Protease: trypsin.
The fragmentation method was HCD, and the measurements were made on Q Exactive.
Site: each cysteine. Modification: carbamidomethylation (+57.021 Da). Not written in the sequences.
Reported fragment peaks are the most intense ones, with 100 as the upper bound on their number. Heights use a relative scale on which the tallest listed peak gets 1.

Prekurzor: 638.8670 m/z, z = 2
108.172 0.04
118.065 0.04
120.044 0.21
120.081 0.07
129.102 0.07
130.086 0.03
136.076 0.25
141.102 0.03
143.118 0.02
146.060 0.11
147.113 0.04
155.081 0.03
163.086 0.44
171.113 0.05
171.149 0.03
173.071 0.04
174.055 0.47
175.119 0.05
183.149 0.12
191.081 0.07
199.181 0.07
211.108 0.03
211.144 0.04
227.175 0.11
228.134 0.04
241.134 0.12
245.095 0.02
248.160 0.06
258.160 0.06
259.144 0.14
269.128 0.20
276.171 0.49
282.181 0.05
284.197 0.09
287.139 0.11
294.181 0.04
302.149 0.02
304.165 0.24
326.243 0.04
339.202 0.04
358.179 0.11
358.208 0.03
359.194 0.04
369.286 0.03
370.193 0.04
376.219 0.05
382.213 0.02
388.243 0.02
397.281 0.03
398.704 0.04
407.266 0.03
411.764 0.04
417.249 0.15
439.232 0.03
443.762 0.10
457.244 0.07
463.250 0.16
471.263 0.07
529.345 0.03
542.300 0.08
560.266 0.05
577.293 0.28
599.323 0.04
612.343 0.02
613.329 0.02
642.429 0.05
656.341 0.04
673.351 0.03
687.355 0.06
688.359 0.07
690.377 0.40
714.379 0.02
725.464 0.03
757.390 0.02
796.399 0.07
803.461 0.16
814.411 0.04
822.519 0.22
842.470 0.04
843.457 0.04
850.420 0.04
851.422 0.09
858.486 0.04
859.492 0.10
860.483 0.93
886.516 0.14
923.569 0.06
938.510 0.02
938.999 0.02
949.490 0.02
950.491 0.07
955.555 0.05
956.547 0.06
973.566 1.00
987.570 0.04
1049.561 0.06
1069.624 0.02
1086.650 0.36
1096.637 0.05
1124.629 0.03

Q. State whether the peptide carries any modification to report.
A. Yes. Modification entry: oxidation to kynurenine on W1.

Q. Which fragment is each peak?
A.
m/z 147.113: y1
m/z 248.160: y2
m/z 376.219: y3
m/z 463.250: y4
m/z 577.293: y5
m/z 690.377: y6
m/z 803.461: y7
m/z 860.483: y8
m/z 973.566: y9
m/z 1086.650: y10
m/z 304.165: b2
m/z 417.249: b3
m/z 129.102: y1-H2O
m/z 130.086: y1-NH3
m/z 358.208: y3-H2O
m/z 359.194: y3-NH3
m/z 560.266: y5-NH3
m/z 673.351: y6-NH3
m/z 842.470: y8-H2O
m/z 843.457: y8-NH3
m/z 955.555: y9-H2O
m/z 956.547: y9-NH3
m/z 1069.624: y10-NH3
m/z 163.086: a1
m/z 276.171: a2
m/z 143.118: internal LG-CO
m/z 171.113: internal LG
m/z 199.181: internal LL-CO
m/z 227.175: internal LL
m/z 228.134: internal LN
m/z 284.197: internal LLG
m/z 397.281: internal LLGL

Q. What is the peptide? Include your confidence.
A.
#1 W[Trp->Kynurenin]LLGLLNSQTK, 90%

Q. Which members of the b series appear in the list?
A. b2 and b3.

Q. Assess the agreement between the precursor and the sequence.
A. Error +0.6 ppm vs. calculated m/z 638.8666.